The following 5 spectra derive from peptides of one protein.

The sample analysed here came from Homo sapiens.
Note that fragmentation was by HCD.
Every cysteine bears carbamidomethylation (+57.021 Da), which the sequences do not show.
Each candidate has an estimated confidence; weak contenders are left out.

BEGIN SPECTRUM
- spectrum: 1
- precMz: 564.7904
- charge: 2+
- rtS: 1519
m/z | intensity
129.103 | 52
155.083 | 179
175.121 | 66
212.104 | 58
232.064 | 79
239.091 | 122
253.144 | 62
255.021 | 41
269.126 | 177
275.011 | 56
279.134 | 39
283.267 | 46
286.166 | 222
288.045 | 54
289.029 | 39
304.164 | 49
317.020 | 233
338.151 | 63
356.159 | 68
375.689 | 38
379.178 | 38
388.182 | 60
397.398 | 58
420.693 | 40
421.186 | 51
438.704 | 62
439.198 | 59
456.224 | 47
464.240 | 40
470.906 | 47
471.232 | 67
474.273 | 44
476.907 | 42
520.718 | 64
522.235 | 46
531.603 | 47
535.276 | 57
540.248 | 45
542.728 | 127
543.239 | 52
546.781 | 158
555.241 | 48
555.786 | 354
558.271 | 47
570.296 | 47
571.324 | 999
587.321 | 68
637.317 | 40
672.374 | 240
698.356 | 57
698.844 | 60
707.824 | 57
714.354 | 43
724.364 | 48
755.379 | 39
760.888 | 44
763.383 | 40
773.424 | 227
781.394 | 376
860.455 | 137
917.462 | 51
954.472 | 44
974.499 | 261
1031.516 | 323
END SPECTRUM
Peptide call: PGGGSTTPGLER (99%)
Labelled peaks:
y1	175.121
y2	304.164
y4	474.273
y5	571.324
y6	672.374
y7	773.424
y8	860.455
y10	974.499
y11	1031.516
b2	155.083
b3	212.104
b4	269.126
b5	356.159
b5-H2O	338.151
b6-H2O	439.198
b7-H2O	540.248
precursor-H2O^2	555.786

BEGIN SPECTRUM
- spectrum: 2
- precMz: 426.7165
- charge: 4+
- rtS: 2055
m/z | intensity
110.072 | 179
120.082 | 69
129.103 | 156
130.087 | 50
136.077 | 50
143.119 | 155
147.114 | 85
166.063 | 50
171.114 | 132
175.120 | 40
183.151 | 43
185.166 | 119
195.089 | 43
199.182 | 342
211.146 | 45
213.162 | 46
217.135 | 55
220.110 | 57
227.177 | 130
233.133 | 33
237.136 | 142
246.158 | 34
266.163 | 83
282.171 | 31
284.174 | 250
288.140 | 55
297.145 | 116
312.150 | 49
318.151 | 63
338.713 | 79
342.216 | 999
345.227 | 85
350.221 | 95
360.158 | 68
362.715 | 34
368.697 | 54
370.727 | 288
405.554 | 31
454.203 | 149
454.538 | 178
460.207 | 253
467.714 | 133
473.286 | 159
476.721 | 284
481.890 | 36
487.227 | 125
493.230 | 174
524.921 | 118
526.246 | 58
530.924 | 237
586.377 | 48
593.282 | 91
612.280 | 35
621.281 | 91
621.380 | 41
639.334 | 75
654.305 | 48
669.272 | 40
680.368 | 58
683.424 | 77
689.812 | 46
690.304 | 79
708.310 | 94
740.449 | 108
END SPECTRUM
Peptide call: ILVHGTMPFDGHDHK (99%)
Labelled peaks:
y1	147.114
y2	284.174
y5	593.282
y5^2	297.145
y6	708.310
y8^2	476.721
y8^3	318.151
y11^2	621.281
y12^2	689.812
y12^3	460.207
y13^3	493.230
y14^3	530.924
b2	227.177
b6	621.380
y1-H2O	129.103
y1-NH3	130.087
y2-H2O	266.163
y5-H2O^2	288.140
y6-H2O	690.304
y8-H2O^2	467.714
a2	199.182
int(LVH)	350.221
int(PFD)	360.158
int(PFDGHD)	669.272
imm. H	110.072
imm. F	120.082

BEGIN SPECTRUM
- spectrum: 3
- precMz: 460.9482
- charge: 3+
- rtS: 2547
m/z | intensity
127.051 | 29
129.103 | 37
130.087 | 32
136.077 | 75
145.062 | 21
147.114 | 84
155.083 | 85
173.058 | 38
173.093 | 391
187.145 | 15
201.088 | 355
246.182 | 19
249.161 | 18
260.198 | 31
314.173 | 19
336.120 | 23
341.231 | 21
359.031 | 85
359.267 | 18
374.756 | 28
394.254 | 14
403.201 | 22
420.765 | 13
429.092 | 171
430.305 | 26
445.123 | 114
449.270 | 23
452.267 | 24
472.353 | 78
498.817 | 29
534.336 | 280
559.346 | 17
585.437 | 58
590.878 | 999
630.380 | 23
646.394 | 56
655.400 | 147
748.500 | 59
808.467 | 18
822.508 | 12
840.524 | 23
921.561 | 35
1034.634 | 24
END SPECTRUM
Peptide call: AELARPLAEGLIK (99%)
Labelled peaks:
y1	147.114
y2	260.198
y3^2	187.145
y4	430.305
y5	559.346
y6	630.380
y8	840.524
y8^2	420.765
y9^2	498.817
y10^2	534.336
y11^2	590.878
y11^3	394.254
y12^2	655.400
b2	201.088
b3	314.173
y1-H2O	129.103
y1-NH3	130.087
y8-H2O	822.508
y12-H2O^2	646.394
a2	173.093
int(LAR)	341.231

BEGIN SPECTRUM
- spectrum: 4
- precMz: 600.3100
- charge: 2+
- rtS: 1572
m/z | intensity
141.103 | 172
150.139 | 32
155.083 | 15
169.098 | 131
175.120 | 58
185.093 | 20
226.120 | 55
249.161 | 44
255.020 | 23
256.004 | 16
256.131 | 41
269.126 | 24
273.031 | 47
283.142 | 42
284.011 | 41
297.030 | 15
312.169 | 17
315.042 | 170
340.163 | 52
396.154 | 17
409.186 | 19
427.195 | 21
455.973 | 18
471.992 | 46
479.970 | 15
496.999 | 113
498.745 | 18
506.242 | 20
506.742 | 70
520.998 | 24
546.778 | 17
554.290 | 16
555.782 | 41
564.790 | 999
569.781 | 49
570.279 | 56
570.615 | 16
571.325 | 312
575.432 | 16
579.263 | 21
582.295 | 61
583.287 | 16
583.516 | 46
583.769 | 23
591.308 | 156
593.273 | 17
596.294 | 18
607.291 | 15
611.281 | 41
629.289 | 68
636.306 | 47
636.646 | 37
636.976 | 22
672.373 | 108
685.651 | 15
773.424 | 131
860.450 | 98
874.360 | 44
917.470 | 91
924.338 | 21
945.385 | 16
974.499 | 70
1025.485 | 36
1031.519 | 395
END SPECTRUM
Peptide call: APGGGSTTPGLER (99%)
Labelled peaks:
y1	175.120
y5	571.325
y6	672.373
y7	773.424
y8	860.450
y9	917.470
y10	974.499
y11	1031.519
y12^2	564.790
b2	169.098
b3	226.120
b4	283.142
b5	340.163
b6	427.195
b8	629.289
b12	1025.485
y5-NH3	554.290
y12-H2O^2	555.782
b6-H2O	409.186
b8-H2O	611.281
a2	141.103
a5	312.169
precursor-H2O^2	591.308
int(PG)	155.083
int(TPG)	256.131
int(PGGG)	269.126

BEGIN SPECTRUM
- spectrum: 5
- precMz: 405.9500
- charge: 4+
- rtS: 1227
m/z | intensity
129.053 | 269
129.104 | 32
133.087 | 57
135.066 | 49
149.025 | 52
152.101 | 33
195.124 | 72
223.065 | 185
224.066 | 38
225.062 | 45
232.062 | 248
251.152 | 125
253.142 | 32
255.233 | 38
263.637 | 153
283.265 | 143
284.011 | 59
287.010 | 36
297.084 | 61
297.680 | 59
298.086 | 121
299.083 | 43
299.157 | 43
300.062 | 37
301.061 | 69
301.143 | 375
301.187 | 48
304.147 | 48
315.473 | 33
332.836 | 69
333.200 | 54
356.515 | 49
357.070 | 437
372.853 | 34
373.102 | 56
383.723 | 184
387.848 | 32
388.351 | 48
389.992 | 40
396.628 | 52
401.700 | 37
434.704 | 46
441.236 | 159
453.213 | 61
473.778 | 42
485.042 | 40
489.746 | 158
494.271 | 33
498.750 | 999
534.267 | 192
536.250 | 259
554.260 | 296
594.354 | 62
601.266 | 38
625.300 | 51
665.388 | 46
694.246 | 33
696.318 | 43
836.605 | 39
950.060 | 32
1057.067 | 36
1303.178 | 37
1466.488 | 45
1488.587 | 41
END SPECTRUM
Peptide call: LHSDTADDTAHRPGK (99%)
Labelled peaks:
y3	301.187
y5	594.354
y5^2	297.680
y6	665.388
y6^2	333.200
y7^2	383.723
y8^2	441.236
y9^2	498.750
y9^3	332.836
y10^2	534.267
y10^3	356.515
b2	251.152
b4	453.213
b5	554.260
b6	625.300
y1-H2O	129.104
y9-H2O^2	489.746
b5-H2O	536.250
b6-H2O^2	304.147

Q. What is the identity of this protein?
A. NUAK family SNF1-like kinase 2 (NUAK2, Q9H093).

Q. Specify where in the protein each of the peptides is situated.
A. AELARPLAEGLIK (17-29), ILVHGTMPFDGHDHK (242-256), APGGGSTTPGLER (358-370), PGGGSTTPGLER (359-370), LHSDTADDTAHRPGK (387-401).

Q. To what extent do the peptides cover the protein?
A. 9% of the protein: 56 of 628 residues.